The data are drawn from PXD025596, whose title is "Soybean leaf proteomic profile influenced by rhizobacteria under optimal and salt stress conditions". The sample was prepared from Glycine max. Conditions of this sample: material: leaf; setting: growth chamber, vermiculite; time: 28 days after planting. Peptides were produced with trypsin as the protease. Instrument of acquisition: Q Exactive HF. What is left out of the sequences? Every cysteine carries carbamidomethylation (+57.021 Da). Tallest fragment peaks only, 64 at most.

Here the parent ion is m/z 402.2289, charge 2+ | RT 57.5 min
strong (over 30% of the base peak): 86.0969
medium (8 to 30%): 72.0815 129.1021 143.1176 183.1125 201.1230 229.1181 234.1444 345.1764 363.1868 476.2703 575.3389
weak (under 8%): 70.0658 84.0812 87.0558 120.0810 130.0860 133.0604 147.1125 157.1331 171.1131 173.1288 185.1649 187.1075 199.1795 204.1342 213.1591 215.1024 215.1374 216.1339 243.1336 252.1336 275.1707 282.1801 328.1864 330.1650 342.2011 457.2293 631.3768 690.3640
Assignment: LDVLESK
Probability correct: 99%
Chemical formula: C35H62N8O13
Mass error: -0.5 ppm
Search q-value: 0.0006
Peak annotations: 147.11 = y1, 234.14 = y2, 363.19 = y3, 476.27 = y4, 575.34 = y5, 690.36 = y6, 229.12 = b2, 328.19 = b3, 129.10 = y1-H2O, 130.09 = y1-NH3, 216.13 = y2-H2O, 345.18 = y3-H2O, 201.12 = a2, 185.16 = int. VL-CO, 187.11 = int. DV-CO, 213.16 = int. VL, 215.10 = int. DV, 215.14 = int. LE-CO, 243.13 = int. LE, 330.17 = int. LES, 342.20 = int. VLE, 457.23 = int. DVLE, 72.08 = immonium V, 84.08 = immonium K-NH3, 86.10 = immonium L/I